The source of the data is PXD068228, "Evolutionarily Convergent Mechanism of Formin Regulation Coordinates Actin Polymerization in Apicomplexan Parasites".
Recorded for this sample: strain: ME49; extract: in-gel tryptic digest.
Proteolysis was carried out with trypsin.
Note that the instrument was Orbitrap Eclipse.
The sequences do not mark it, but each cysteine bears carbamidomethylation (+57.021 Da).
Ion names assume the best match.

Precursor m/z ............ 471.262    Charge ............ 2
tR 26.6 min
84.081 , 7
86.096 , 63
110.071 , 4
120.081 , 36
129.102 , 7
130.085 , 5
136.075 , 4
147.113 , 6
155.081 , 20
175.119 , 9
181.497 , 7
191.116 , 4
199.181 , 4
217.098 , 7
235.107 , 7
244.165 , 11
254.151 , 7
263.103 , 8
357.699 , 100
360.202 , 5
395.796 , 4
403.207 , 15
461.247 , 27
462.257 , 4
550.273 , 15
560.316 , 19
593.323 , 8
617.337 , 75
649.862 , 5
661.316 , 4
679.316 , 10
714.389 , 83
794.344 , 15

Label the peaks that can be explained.
* 175.119 = y1
* 360.202 = y3
* 461.247 = y4
* 560.316 = y5
* 617.337 = y6
* 714.389 = y7
* 357.699 = y7++
* 462.257 = precursor-H2O++
* 155.081 = int. PG
* 254.151 = int. PGV
* 86.096 = immonium L/I

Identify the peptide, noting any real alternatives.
{"GGLPGVTNAR": 0.99}

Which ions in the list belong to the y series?
y1, y3, y4, y5, y6 and y7.

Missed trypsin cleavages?
Zero.

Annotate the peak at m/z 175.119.
At m/z 175.119: y1, corresponding to the last residue (R), charge 1+.